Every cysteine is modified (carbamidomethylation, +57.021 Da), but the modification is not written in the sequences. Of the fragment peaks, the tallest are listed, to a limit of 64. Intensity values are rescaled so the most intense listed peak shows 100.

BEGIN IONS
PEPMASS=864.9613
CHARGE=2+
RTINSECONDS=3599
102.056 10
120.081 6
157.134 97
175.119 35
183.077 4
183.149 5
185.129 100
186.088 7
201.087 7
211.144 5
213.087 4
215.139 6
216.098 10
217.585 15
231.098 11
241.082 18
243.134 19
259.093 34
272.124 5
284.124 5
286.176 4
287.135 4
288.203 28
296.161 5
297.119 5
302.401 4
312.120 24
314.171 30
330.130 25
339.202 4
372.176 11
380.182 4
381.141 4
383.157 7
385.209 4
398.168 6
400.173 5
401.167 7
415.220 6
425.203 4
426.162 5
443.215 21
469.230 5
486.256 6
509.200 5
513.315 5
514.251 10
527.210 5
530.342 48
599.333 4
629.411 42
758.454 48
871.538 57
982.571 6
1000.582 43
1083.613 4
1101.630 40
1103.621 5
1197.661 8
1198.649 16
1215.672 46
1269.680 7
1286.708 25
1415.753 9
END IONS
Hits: {"ALEEANTELEVK[GG]IR": "almost certain"}
Calculated mass: 1727.9054 Da
Backbone bonds with an ion: 12 of 13
Species: Homo sapiens
Precursor neutral mass: 1727.908 Da
Residues the ladder does not order: A1-L2
What each peak is:
- 102.056: imm. E
- 157.134: a2
- 175.119: y1
- 183.077: int(EA-H2O)
- 185.129: b2
- 186.088: int(AN)
- 201.087: int(EA)
- 213.087: int(TE-H2O)
- 215.139: int(LE-CO)
- 216.098: int(NT)
- 231.098: int(TE)
- 241.082: int(EE-H2O)
- 243.134: int(LE)
- 259.093: int(EE)
- 286.176: a3
- 287.135: int(ANT)
- 288.203: y2
- 296.161: b3-H2O
- 312.120: int(EEA-H2O)
- 314.171: b3
- 330.130: int(EEA)
- 372.176: int(LEE)
- 415.220: a4
- 425.203: b4-H2O
- 443.215: b4
- 486.256: a5
- 513.315: y3-NH3
- 514.251: b5
- 530.342: y3
- 599.333: y9-H2O(2+)
- 629.411: y4
- 758.454: y5
- 871.538: y6
- 982.571: y7-H2O
- 1000.582: y7
- 1083.613: y8-H2O
- 1101.630: y8
- 1197.661: y9-H2O
- 1198.649: y9-NH3
- 1215.672: y9
- 1269.680: y10-NH3
- 1286.708: y10
- 1415.753: y11

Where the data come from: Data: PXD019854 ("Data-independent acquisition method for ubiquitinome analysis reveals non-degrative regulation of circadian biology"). The origin of the sample is Homo sapiens. Recorded for this sample: strain: U2OS; material: cells; treatment: MG132 (proteasome inhibitor); dose: 10 µM; time: 4 h; medium: DMEM with 10% fetal bovine serum; extract: diGly (K-ε-GG) antibody enrichment; fraction: pool P2. Proteolysis was carried out with trypsin. For these measurements the instrument was Q Exactive and fragmentation was done by HCD.